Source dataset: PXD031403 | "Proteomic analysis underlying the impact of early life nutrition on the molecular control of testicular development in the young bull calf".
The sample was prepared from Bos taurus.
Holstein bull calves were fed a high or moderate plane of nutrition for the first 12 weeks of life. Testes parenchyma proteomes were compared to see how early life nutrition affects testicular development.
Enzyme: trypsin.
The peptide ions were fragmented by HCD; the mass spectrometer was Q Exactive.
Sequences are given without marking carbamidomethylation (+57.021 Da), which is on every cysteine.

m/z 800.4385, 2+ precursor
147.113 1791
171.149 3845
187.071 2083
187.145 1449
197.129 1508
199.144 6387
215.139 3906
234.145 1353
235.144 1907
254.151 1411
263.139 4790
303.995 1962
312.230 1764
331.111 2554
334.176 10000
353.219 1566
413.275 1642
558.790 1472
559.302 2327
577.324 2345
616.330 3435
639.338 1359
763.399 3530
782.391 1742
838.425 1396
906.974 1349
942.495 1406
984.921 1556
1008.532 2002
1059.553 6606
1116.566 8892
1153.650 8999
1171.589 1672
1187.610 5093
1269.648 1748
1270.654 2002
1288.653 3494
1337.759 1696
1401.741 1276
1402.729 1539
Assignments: 147.113: y1 +K | 234.145: y2 +S | 559.302: y5 +PDL | 616.330: y6 +G | 763.399: y7 +F | 1059.553: y10 +PAQ | 1116.566: y11 +G | 558.790: y11^2 | 1187.610: y12 +A | 1288.653: y13 +T | 1401.741: y14 +L | 199.144: b2 +VV | 312.230: b3 +L | 413.275: b4 +T | 1270.654: y13-18 | 171.149: a2 | 187.145: LT-28 internal | 197.129: LT-18 internal | 215.139: LT internal
First choice: VVLTAGPAQFGPDLSK
Estimated confidence: 0.99
Theoretical neutral mass: 1598.8668 Da
Matched intensity: 53%
Cleavages seen: 10 of 15
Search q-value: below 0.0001
Protein match: alpha-1,2-Mannosidase (EDEM3, E1B789)
Position in protein: 662-677
Taxon: Bos taurus
Order taken from the database: P7-Q9, P12-L14